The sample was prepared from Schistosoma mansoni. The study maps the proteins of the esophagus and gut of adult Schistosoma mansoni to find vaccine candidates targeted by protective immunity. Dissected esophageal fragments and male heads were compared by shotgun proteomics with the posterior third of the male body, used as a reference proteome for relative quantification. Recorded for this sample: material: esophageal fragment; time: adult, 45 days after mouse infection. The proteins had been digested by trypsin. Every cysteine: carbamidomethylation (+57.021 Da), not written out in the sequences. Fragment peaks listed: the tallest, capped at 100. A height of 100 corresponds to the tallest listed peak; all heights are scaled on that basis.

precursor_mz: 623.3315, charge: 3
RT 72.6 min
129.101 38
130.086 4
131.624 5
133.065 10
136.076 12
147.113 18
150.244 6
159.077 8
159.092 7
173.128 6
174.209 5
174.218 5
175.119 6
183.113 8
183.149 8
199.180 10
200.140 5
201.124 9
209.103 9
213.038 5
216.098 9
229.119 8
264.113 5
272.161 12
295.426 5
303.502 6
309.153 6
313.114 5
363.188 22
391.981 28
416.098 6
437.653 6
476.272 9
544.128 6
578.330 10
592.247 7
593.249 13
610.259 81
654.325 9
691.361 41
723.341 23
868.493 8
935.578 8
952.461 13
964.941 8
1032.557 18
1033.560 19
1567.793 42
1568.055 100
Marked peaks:
129.101,y1-H2O+
130.086,y1-NH3+
147.113,y1+
209.103,b2+
363.188,y3+
476.272,y4+
592.247,b6-H2O+
610.259,b6+
691.361,y6+
723.341,b7+
1032.557,y9+
1033.560,y9+ M+1
Suggested sequence: HAADTNILDLINTLSEK - 99%
Mods: none
Theoretical neutral mass: 1866.9687 Da
Backbone bonds with an ion: 8 of 16
Neutral mass: 1866.973 Da